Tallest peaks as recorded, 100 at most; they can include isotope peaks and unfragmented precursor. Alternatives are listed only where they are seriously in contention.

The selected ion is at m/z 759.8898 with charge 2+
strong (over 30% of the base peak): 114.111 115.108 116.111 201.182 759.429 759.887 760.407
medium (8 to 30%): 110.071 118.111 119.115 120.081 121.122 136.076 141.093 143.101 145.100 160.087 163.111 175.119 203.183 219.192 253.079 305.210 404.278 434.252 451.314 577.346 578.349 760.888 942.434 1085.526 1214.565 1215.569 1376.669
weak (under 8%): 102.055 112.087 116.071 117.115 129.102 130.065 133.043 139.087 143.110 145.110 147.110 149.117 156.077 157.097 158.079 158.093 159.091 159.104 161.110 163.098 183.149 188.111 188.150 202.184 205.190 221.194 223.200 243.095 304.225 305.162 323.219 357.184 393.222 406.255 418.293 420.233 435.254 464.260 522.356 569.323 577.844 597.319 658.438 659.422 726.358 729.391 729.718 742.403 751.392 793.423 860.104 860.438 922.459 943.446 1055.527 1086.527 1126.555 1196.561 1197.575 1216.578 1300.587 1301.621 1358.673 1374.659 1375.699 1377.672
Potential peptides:
#1 [+304.2054]-EYETDLAAFR (confidence 99%)
Elemental formula: C61[13C]7H103N16[15N]O22
Matched intensity: 52%
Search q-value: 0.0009
Protein match: Putative eukaryotic translation initiation factor 3 subunit C (C7M84_004866, A0A3R7M9D2)
Residues: 151-160
Species: Penaeus vannamei
Neutral mass: 1517.765 Da
Order not fixed by the main ion series: T4-D5
Labelled peaks: reporter = 114.111; reporter = 115.108; reporter = 116.111; precursor^2+ = 759.887; reporter = 118.111; reporter = 121.122; reporter = 119.115; y1 = 175.119; y5 = 577.346; b1 = 434.252; y9 = 1085.526; immonium Y = 136.076; cleaved tag = 305.210; y5 isotope = 578.349; b5 = 942.434; y9 isotope = 1086.527; y7 = 793.423; y2-NH3 = 305.162; y8 = 922.459; b8 = 1197.575; b2 = 597.319; immonium E = 102.055; y1-NH3 = 158.093; b3 = 726.358; b6 = 1055.527; a1 = 406.255; immonium R-NH3 = 112.087; b1 isotope = 435.254; y4 = 464.260; y3 = 393.222; reporter = 117.115; b7 = 1126.555; a2 = 569.323

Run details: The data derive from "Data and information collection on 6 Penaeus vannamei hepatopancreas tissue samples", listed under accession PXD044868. Organism: Penaeus vannamei. Conditions of this sample: material: hepatopancreas; treatment: white spot syndrome virus infection; time: 12 h post infection. Digestion protease: trypsin. Instrument used: Q Exactive HF.